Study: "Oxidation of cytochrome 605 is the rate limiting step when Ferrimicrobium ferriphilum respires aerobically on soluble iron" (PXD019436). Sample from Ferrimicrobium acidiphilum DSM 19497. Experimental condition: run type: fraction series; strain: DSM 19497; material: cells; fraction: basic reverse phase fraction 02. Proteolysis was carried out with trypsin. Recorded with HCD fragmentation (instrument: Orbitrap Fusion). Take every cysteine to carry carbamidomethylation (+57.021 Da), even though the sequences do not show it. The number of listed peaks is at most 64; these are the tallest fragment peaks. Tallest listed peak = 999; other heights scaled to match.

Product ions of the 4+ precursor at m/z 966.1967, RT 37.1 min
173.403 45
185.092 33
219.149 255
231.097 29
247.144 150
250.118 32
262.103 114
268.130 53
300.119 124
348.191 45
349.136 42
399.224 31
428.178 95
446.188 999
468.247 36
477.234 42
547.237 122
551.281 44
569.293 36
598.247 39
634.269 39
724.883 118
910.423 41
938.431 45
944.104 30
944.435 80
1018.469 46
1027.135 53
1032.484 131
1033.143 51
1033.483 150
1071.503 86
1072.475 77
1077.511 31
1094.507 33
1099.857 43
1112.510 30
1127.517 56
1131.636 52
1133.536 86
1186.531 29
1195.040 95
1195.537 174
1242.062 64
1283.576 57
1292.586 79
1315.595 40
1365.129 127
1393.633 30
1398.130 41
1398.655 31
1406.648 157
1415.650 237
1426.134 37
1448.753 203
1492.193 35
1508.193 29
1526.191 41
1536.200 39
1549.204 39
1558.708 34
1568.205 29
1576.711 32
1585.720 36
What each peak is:
y_2 +DQ: 262.103
y_3 +S: 349.136
y_4 +P: 446.188
y_5 +T: 547.237
y_6 +S: 634.269
y_10: 1032.484
y_11 +T: 1133.536
b_2 +FV: 247.144
b_3 +T: 348.191
b_4 +E: 477.234
b_21++: 1195.040
b_24++ +PSG: 1315.595
b_25++ +V: 1365.129
b_25+++: 910.423
b_26++ +T: 1415.650
b_26+++: 944.104
y_4-H2O: 428.178
b_21-NH3++: 1186.531
b_26-H2O++: 1406.648
b_29-H2O++: 1549.204
a_2: 219.149
int(PS): 185.092
int(TE): 231.097
int(DPS): 300.119
int(PSTL): 399.224
b_26+++ 13C: 944.435
y_10 13C: 1033.483
b_21++ 13C: 1195.537
Sequences that fit: {"FVTEMNSYAQSLGLHHTHYGDPSGVTPSTLSTPSDQ": 0.90}
Formula: C167H249N45O59S | Monoisotopic mass: 3860.7588 Da | Precursor error: -0.3 ppm | Explained intensity: 66% | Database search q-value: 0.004 | Source protein: D-alanyl-D-alanine carboxypeptidase (FEAC_08450, A0A0D8FWD0) | Residues: 191-226 | Organism: Ferrimicrobium acidiphilum | Measured neutral mass: 3860.758 Da | Termini: one end was not made by the enzyme | Residues whose order the peaks leave open: F1-V2, M5-D21, P22-G24, P27-L30, D35-Q36